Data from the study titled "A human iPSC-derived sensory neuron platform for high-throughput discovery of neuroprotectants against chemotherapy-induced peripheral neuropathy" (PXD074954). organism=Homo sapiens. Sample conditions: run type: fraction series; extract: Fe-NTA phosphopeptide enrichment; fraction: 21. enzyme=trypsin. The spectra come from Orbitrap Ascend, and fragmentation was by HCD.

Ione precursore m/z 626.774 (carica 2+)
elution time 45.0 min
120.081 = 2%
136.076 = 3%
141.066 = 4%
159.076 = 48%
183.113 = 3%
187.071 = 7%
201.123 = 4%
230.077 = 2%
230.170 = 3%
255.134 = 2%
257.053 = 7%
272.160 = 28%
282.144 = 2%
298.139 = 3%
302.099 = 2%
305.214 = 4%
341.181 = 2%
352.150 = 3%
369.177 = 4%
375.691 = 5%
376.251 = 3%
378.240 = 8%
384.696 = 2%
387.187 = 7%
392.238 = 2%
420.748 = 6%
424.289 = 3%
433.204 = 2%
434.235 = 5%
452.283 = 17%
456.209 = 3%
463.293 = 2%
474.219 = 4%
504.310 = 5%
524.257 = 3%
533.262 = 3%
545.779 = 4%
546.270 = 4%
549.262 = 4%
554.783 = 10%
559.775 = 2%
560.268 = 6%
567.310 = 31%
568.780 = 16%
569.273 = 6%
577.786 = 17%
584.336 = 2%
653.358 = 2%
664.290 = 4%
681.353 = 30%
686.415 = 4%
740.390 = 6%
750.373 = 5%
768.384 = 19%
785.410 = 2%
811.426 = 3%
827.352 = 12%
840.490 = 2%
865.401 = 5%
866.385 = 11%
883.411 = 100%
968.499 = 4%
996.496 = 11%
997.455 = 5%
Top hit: [TMTpro]-FDNSDLS[Phospho]A - 0.99
Chemical formula: C44[13C]7H79N10[15N]2O22P
Calculated mass: 1251.5345 Da
Intensity explained: 67%
Protein match: Poly(U)-binding-splicing factor PUF60 (PUF60, Q9UHX1)
Taxon: Homo sapiens
Measured neutral mass: 1251.533 Da
Order not shown by the fragments: S7-A8
Assignments: 120.081 immonium F, 159.076 y2-H3PO4, 230.077 int. DN, 257.053 y2, 272.160 y3-H3PO4, 305.214 whole tag, 387.187 y4-H3PO4, 424.289 a1, 452.283 b1, 474.219 y5-H3PO4, 567.310 b2, 577.786 p-H3PO4++, 653.358 a3, 681.353 b3, 740.390 a4, 750.373 b4-H2O, 768.384 b4, 865.401 b5-H2O, 866.385 b5-NH3, 883.411 b5, 968.499 a6, 996.496 b6